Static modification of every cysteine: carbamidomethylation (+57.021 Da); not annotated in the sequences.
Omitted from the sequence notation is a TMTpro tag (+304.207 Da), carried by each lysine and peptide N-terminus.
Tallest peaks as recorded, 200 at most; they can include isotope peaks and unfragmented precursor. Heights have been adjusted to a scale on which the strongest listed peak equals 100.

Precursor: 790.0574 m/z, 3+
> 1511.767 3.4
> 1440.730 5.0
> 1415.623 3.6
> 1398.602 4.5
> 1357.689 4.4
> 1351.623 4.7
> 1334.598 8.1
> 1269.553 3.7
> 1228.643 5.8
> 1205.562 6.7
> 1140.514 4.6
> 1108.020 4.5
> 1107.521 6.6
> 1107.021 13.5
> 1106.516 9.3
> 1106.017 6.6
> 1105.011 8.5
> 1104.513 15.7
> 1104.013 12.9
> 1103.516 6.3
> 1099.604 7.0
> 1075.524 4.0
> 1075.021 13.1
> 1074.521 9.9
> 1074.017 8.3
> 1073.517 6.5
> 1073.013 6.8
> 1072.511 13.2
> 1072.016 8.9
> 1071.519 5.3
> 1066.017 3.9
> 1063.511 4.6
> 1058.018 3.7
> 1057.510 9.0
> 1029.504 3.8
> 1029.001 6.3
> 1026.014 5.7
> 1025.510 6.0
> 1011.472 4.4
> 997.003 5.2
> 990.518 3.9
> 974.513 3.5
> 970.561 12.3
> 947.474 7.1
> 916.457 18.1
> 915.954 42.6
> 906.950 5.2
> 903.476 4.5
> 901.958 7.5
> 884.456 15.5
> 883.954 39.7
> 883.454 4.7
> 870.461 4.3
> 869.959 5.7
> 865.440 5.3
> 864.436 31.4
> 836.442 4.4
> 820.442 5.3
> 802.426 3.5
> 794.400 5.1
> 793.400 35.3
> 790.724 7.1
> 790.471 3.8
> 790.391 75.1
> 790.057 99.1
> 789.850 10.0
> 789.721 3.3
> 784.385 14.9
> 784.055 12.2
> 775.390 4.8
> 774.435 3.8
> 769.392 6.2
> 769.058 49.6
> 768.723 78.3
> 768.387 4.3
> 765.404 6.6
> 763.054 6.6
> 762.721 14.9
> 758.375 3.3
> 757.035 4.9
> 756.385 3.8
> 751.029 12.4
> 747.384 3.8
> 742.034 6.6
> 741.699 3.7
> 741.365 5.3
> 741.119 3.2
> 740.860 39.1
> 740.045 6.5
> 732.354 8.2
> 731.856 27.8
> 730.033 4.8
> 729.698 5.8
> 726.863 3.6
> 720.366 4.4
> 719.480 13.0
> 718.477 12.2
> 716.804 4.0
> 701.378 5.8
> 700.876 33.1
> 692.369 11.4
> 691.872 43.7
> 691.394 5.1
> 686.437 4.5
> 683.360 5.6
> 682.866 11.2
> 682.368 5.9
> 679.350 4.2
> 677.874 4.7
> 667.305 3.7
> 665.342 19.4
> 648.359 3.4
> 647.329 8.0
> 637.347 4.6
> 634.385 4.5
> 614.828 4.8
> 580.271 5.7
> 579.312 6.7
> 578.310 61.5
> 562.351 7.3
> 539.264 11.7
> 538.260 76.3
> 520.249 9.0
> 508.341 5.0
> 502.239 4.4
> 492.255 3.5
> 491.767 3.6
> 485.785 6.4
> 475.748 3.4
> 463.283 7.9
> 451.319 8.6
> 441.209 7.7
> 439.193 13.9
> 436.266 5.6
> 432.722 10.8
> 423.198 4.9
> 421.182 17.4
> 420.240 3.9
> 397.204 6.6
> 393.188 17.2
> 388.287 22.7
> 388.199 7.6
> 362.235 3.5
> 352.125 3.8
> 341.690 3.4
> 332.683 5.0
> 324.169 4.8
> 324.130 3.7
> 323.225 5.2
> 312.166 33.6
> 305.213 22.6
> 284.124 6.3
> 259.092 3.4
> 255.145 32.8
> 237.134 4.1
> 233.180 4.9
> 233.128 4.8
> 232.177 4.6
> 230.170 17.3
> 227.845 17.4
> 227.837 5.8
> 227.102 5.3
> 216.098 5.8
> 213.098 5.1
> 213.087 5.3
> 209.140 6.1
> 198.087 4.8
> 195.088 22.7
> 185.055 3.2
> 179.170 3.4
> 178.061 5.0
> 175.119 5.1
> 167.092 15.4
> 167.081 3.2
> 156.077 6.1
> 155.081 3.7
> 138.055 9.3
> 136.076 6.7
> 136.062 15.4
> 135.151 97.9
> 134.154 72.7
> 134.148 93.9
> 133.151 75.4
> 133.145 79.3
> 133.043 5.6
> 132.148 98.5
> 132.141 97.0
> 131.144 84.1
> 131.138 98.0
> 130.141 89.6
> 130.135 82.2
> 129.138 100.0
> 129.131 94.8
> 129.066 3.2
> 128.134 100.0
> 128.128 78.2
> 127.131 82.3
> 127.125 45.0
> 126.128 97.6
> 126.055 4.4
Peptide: GTDSQAM[Oxidation]EEEKPEGHV 99%
PTMs: oxidation on M7; Intensity explained: 72%; Cleavages seen: 14 of 15; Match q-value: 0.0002; From protein: Peptidyl-prolyl cis-trans isomerase FKBP5 (FKBP5, Q13451); Species: Homo sapiens; Observed mass: 2367.150 Da
Peak annotations:
126.128  tag reporter
127.125  tag reporter
127.131  tag reporter
128.128  tag reporter
128.134  tag reporter
129.131  tag reporter
129.138  tag reporter
130.135  tag reporter
130.141  tag reporter
131.138  tag reporter
131.144  tag reporter
132.141  tag reporter
132.148  tag reporter
133.145  tag reporter
133.151  tag reporter
134.148  tag reporter
134.154  tag reporter
135.151  tag reporter
237.134  y2-H2O
255.145  y2
284.124  int. PEG
305.213  cleaved tag
312.166  y3
324.130  int. EGH
362.235  b1
421.182  int. PEGH
423.198  y4-H2O
441.209  y4
463.283  b2
485.785  y6^2
520.249  y5-H2O
538.260  y5
539.264  y5 M+1
578.310  b3
579.312  b3 M+1
614.828  y8^2
637.347  a4
647.329  b4-H2O
665.342  b4
679.350  y9^2
691.394  int. EEK
765.404  a5
768.723  precursor-CH4SO^3
769.058  precursor-CH4SO^3 M+1
769.392  precursor-CH4SO^3 M+2
775.390  b5-H2O
784.055  precursor-H2O^3
784.385  precursor-H2O^3 M+1
790.057  precursor^3
790.391  precursor^3 M+1
790.724  precursor^3 M+2
793.400  b5
794.400  b5 M+1
836.442  a6
864.436  b6
865.440  b6 M+1
906.950  b11-H2O^2
915.954  b11^2
916.457  b11^2 M+1
947.474  b7-CH4SO
970.561  y6
1011.472  b7
1029.001  b13^2
1029.504  b13^2 M+1
1057.510  b14^2
1058.018  b14^2 M+1
1099.604  y7
1140.514  b8
1205.562  b9-CH4SO
1228.643  y8
1269.553  b9
1334.598  b10-CH4SO
1357.689  y9
1398.602  b10
1440.730  y10-CH4SO
1511.767  y11-CH4SO

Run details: The origin of the sample is Homo sapiens. Cleavage enzyme: trypsin. MS2 fragmentation method: HCD.